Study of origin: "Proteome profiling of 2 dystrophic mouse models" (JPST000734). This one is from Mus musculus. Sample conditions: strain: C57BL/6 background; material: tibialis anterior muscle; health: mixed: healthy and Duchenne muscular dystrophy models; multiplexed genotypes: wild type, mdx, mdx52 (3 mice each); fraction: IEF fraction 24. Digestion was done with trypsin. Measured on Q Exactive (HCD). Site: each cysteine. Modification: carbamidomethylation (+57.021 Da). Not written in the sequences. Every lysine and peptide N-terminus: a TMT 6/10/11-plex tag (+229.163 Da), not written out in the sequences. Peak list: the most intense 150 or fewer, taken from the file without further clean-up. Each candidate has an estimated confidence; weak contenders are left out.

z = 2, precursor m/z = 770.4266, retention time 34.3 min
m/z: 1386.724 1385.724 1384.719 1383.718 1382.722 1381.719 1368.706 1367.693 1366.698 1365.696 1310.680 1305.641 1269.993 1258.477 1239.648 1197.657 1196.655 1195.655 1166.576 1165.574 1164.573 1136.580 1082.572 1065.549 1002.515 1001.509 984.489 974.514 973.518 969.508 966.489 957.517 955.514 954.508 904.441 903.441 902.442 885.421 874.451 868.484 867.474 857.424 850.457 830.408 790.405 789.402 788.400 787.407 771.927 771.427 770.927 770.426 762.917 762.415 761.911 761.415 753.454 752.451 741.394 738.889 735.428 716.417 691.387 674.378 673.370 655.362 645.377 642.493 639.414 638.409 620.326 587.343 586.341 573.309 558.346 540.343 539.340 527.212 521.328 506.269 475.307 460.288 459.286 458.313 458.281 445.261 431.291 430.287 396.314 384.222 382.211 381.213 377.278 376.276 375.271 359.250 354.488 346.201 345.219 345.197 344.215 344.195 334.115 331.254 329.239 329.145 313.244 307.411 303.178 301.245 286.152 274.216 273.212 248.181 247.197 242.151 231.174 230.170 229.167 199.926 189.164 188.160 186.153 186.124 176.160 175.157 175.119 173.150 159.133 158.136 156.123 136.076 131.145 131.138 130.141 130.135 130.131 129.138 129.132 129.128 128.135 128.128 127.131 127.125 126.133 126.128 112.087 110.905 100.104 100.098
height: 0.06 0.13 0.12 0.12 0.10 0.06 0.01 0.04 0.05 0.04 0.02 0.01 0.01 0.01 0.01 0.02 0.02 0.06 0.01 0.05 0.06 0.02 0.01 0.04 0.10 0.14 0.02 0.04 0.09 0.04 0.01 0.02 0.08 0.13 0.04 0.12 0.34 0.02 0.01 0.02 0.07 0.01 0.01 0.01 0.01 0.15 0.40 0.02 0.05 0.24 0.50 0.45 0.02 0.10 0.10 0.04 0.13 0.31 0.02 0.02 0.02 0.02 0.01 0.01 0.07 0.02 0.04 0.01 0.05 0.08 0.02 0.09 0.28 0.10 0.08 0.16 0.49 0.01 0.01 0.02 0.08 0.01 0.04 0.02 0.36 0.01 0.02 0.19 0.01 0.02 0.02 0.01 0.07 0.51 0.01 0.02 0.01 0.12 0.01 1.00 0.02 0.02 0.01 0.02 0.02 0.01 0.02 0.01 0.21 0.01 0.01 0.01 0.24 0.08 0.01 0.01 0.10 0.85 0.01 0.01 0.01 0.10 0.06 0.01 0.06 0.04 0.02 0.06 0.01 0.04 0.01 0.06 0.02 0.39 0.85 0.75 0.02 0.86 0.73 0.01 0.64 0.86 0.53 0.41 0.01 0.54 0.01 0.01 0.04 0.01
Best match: DLQSDNVYK, 99%
Elemental formula: C62[13C]8H112N14[15N]2O22; Error: +2.6 ppm; Explained intensity: 86%; Protein match: Nebulin (Neb, A0A571BF58); Measured neutral mass: 1538.839 Da; Cleavage: one end was not made by the enzyme; Order taken from the database: none
Labelled peaks: [(126.128, "reporter"), (126.133, "reporter"), (127.125, "reporter"), (127.131, "reporter"), (128.128, "reporter"), (128.135, "reporter"), (129.128, "reporter"), (129.132, "reporter"), (129.138, "reporter"), (130.131, "reporter"), (130.135, "reporter"), (130.141, "reporter"), (131.138, "reporter"), (131.145, "reporter"), (136.076, "immonium Y"), (230.170, "intact tag"), (231.174, "intact tag isotope"), (242.151, "internal LQ"), (329.145, "internal DNV"), (345.197, "b1"), (346.201, "b1 isotope"), (359.250, "y1-NH3"), (376.276, "y1"), (377.278, "y1 isotope"), (430.287, "a2"), (431.291, "a2 isotope"), (458.281, "b2"), (459.286, "b2 isotope"), (460.288, "b2 2nd isotope"), (521.328, "y2-H2O"), (539.340, "y2"), (540.343, "y2 isotope"), (558.346, "a3"), (586.341, "b3"), (587.343, "b3 isotope"), (638.409, "y3"), (639.414, "y3 isotope"), (645.377, "a4"), (655.362, "b4-H2O"), (673.370, "b4"), (674.378, "b4 isotope"), (735.428, "y4-NH3"), (752.451, "y4"), (753.454, "y4 isotope"), (761.415, "p-H2O++"), (761.911, "p-NH3++"), (762.415, "p-NH3++ isotope"), (762.917, "p-NH3++ 2nd isotope"), (770.426, "p++"), (770.927, "p++ isotope"), (771.427, "p++ 2nd isotope"), (771.927, "p++ 3rd isotope"), (788.400, "b5"), (789.402, "b5 isotope"), (790.405, "b5 2nd isotope"), (850.457, "y5-NH3"), (867.474, "y5"), (868.484, "y5 isotope"), (874.451, "a6"), (885.421, "b6-NH3"), (902.442, "b6"), (903.441, "b6 isotope"), (904.441, "b6 2nd isotope"), (954.508, "y6"), (955.514, "y6 isotope"), (973.518, "a7"), (974.514, "a7 isotope"), (984.489, "b7-NH3"), (1001.509, "b7"), (1002.515, "b7 isotope"), (1065.549, "y7-NH3"), (1082.572, "y7"), (1136.580, "a8"), (1164.573, "b8"), (1165.574, "b8 isotope"), (1166.576, "b8 2nd isotope"), (1195.655, "y8"), (1196.655, "y8 isotope"), (1197.657, "y8 2nd isotope")]